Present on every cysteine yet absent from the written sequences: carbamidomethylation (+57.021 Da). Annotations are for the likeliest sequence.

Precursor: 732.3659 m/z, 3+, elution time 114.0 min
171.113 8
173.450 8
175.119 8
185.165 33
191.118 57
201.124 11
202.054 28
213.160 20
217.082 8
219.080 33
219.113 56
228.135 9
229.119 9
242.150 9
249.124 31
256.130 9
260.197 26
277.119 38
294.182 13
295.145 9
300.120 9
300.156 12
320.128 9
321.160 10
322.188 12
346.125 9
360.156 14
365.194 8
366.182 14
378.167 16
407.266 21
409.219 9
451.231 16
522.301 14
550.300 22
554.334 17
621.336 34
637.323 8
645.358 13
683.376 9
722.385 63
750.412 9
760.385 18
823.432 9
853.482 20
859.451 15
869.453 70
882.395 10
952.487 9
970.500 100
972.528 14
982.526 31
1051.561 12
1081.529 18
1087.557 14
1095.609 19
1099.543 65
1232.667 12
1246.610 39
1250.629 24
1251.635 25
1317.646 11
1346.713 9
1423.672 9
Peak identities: y2 at 260.197; y3 at 407.266; y4 at 554.334; y5 at 683.376; y7 at 853.482; y8 at 982.526; y9 at 1095.609; y10 at 1232.667; y11 at 1346.713; b2 at 219.080; b3 at 320.128; b3-CH4SO at 256.130
Best match: AM[+15.9949]TSEEALNHLEGLEFFIK - 0.90
Modifications: oxidation on M2
Molecular formula: C98H151N23O32S
Error: +6.5 ppm
Matched intensity: 16%
Protein: UDP-N-acetylmuramoylalanine--D-glutamate ligase (murD, Q8RDQ1)
Residues: 35-53
Organism: Fusobacterium nucleatum
Neutral mass: 2194.076 Da
Stretches of unproven order: A1-M2, S4-L8, G13-L14, I18-K19
Likely interfering peptide: FAFETFTAVERF (2+), giving b2 at 219.113; y2 at 322.188; b3 at 366.182; y3 at 451.231; y4 at 550.300; y5 at 621.336; y6 at 722.385; y7 at 869.453; y8 at 970.500; y9 at 1099.543; y10 at 1246.610; y11 at 1317.646

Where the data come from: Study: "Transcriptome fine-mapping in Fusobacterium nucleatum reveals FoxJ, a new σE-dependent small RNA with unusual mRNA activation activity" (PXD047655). The sample material stems from Fusobacterium nucleatum subsp. nucleatum ATCC 23726. Sample conditions: strain: ATCC 23726; material: cells; genome: NZ_CP028109.1. Proteolytic enzyme: trypsin. Acquisition: HCD on Orbitrap Fusion.